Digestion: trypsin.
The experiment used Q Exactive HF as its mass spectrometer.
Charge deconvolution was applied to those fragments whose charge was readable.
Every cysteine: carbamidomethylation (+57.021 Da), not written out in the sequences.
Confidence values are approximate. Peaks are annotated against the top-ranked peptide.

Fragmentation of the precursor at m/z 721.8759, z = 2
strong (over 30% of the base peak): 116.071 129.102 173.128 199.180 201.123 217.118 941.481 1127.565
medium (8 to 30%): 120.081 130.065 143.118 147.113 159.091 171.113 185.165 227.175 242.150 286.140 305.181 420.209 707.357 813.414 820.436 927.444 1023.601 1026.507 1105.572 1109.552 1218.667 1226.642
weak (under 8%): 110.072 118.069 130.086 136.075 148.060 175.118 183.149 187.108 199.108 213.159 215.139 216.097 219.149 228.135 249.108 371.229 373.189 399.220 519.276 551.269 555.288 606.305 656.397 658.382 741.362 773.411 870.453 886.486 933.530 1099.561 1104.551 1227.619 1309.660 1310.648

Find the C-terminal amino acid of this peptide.
P, that is, proline.

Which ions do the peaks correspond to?
mz,ion
116.071,y1 +P
217.118,y2 +T
201.123,b2 +TV
813.414,b7
870.453,b8 +G
941.481,b9 +A
1127.565,b10 +W
1226.642,b11 +V
199.108,y2-H2O
555.288,y5-H2O
1109.552,b10-H2O
1309.660,b12-H2O
1310.648,b12-NH3
173.128,a2
187.108,int VS
216.097,int SQ
242.150,int QL
110.072,H immonium
120.081,F immonium
159.091,W immonium

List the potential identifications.
TVSQLFHGAWVTP
Estimated probability: 0.99

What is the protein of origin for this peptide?
Amidohydrolase-related domain-containing protein (LOC100842192, I1IX63), residues 339 to 351.

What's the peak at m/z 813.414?
The ion observed at m/z 813.414 is b7. It represents the first 7 residues (TVSQLFH), charge 1+.

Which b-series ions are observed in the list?
b2, b7, b8, b9, b10 and b11.

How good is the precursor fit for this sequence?
m/z (calc) = 721.8750; error = +1.3 ppm.